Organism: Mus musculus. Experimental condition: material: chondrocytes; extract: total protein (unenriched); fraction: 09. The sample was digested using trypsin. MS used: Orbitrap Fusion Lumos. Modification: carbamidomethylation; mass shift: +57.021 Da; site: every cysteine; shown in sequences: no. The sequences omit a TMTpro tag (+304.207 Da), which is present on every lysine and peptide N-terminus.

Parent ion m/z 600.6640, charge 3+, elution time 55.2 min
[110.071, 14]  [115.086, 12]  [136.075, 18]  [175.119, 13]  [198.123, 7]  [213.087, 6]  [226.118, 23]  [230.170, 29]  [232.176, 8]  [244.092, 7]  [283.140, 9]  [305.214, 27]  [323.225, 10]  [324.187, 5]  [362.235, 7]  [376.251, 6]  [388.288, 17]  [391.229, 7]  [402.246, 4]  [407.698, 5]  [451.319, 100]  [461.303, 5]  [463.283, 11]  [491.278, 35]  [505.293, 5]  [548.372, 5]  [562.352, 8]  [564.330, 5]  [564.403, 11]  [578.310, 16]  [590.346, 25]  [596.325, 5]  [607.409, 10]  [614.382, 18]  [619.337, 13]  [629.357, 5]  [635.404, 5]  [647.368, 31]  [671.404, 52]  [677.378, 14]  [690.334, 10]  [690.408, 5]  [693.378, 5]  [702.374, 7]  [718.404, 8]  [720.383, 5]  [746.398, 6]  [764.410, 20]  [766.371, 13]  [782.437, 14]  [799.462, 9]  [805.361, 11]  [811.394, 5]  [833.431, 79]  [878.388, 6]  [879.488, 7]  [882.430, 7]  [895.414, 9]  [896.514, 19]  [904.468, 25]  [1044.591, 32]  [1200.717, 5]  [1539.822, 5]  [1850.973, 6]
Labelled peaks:
ion	m/z
y1 +K	451.319
y2 +L	564.403
b1 +A	376.251
b2 +E	505.293
b3 +N	619.337
b4 +M[+15.9949]	766.371
b5 +E	895.414
b4-CH4SO	702.374
b5-NH3	878.388
intact tag	305.214
ID: AENM[+15.9949]EAAAQLK
Match confidence: 99%
Modifications: oxidation on M4
Chemical formula: C64[13C]14H132N16[15N]4O25S
Explained intensity: 21%
Species: Mus musculus
Neutral mass: 1798.970 Da
Order not shown by the fragments: A6-Q9